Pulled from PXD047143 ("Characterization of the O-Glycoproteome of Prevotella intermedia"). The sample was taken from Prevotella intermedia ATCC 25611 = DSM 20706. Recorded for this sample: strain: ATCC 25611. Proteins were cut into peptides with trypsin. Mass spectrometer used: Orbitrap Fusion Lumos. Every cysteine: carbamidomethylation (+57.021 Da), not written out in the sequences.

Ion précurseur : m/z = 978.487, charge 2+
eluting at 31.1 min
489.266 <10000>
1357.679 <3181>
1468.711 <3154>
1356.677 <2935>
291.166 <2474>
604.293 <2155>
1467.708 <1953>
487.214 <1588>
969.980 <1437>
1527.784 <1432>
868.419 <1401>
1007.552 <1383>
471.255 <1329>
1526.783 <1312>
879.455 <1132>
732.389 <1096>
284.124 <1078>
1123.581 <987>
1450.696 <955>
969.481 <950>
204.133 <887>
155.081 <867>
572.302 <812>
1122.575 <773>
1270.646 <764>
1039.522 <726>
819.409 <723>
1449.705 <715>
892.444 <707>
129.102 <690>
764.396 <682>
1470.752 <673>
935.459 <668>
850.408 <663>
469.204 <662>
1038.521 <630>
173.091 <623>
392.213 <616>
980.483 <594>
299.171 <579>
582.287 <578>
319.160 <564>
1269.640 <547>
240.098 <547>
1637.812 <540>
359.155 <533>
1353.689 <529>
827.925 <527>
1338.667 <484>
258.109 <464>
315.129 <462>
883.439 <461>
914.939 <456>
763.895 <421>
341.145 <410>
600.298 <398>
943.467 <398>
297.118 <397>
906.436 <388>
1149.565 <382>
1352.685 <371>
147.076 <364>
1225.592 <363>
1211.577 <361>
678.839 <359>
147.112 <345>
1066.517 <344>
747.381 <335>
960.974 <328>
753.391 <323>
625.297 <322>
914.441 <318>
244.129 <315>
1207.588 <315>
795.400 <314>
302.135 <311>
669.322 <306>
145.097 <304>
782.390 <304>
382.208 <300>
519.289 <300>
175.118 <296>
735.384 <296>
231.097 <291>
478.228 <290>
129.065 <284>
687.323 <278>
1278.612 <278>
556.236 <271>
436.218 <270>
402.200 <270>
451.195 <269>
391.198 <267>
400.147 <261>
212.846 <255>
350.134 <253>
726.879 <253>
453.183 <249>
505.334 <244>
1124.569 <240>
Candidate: ATEQGISFDKFKDPTSGK - almost certain
Matched intensity: 82%; Observed mass: 1954.959 Da; Residues the ladder does not order: A1-T2
Assignments:
y1-H2O 129.102
a2 145.097
y1 147.112
b2-H2O 155.081
b2 173.091
y2 204.133
internal TE 231.097
internal EQ-H2O 240.098
internal DK 244.129
internal EQ 258.109
b3-H2O 284.124
y3 291.166
internal EQG-H2O 297.118
internal QGI 299.171
b3 302.135
internal EQG 315.129
internal TEQ-H2O 341.145
internal SFD 350.134
internal TEQ 359.155
internal FDK 391.198
y4 392.213
b5-H2O 469.204
y5-H2O 471.255
internal SFDK 478.228
b5 487.214
y5 489.266
internal DKFK 519.289
a6 572.302
b6-H2O 582.287
b6 600.298
y6 604.293
b7-H2O 669.322
y12++ 678.839
b7 687.323
y7 732.389
y13++ 735.384
y14++ 763.895
y14++ isotope 764.396
y15-NH3++ 819.409
y15++ 827.925
b16-NH3++ 868.419
y8 879.455
y16-H2O++ 883.439
y16++ 892.444
parent-H2O++ 969.481
parent-NH3++ 969.980
y9 1007.552
y10 1122.575
y10 isotope 1123.581
y11 1269.640
y11 isotope 1270.646
y12-H2O 1338.667
b12 1352.685
b12 isotope 1353.689
y12 1356.677
y12 isotope 1357.679
b13-H2O 1449.705
b13-NH3 1450.696
b13 1467.708
b13 isotope 1468.711
y14 1526.783
y14 isotope 1527.784
y15-NH3 1637.812